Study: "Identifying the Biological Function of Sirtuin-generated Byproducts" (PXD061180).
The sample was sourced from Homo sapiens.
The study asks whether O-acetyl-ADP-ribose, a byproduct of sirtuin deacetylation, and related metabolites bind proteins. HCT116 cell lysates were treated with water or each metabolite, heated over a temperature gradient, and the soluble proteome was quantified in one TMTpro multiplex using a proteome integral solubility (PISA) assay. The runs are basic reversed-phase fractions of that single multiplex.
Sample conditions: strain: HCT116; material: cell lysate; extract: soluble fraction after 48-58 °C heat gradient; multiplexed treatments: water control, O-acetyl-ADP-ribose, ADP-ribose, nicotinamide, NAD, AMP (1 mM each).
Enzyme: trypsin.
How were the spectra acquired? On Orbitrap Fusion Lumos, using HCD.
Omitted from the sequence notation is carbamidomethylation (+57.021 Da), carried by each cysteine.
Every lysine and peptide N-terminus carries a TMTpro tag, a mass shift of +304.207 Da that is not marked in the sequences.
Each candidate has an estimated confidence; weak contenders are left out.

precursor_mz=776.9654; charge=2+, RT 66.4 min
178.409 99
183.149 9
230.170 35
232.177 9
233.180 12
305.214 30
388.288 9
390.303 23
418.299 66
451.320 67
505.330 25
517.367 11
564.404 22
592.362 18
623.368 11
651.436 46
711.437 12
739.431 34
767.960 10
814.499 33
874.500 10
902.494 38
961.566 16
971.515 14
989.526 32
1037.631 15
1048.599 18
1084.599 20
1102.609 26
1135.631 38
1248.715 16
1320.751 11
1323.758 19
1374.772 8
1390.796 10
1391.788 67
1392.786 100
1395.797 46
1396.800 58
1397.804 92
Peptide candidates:
1. LSSFYSLK [confident]
Modifications: only the fixed ones | Chemical formula: C61[13C]14H119N11[15N]4O19 | Calculated mass: 1551.9158 Da | Explained intensity: 49% | Bonds covered: 7 of 7 | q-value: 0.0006 | Protein: Serpin B5 (SERPINB5, P36952) | Taxon: Homo sapiens | Measured neutral mass: 1551.916 Da | Stretches of unproven order: none
Annotated peaks: 451.320 is y1 | 418.299 is b1 | 651.436 is y3 | 902.494 is b5 | 1135.631 is y7 | 739.431 is b4 | 814.499 is y4 | 989.526 is b6 | 305.214 is tag ion | 1102.609 is b7 | 505.330 is b2 | 390.303 is a1 | 564.404 is y2 | 1084.599 is b7-H2O | 592.362 is b3 | 1048.599 is y6 | 961.566 is y5 | 971.515 is b6-H2O | 711.437 is a4 | 767.960 is prec-H2O^2 | 874.500 is a5